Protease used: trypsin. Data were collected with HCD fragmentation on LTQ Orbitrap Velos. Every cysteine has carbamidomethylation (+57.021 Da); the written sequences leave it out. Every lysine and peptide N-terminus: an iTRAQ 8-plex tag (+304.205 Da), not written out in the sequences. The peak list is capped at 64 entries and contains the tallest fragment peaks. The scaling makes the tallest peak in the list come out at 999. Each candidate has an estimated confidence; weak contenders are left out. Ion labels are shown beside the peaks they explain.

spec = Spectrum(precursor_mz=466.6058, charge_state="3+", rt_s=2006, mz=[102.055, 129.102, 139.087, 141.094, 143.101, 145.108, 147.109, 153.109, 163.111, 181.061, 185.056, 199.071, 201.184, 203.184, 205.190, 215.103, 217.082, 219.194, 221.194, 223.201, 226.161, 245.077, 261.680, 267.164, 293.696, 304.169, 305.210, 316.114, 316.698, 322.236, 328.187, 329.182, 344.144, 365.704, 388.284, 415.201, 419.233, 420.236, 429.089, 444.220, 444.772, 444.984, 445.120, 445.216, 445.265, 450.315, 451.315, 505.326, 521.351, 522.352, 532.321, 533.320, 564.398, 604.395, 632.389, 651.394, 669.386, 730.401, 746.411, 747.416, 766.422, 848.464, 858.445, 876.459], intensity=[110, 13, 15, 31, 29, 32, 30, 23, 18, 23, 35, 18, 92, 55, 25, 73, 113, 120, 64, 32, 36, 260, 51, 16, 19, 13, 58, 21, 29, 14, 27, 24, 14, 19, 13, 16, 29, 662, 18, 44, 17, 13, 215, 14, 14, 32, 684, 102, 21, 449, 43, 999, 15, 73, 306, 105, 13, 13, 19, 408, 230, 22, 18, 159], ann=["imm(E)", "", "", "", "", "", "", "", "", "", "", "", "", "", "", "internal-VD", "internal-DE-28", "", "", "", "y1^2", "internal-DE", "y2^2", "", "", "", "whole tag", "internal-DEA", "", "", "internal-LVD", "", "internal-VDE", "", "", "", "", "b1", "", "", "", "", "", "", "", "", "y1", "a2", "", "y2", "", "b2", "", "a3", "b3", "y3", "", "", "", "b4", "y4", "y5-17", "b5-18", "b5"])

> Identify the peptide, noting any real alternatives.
{"DLVDEAK": "near certain"}

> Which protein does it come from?
Kelch-like protein 20 (Klhl20, D3Z8N4, Rattus norvegicus), residues 285 to 291 (shared; other genes: 4).

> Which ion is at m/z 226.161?
That peak, m/z 226.161, is y1^2: the last residue (K), charge 2+.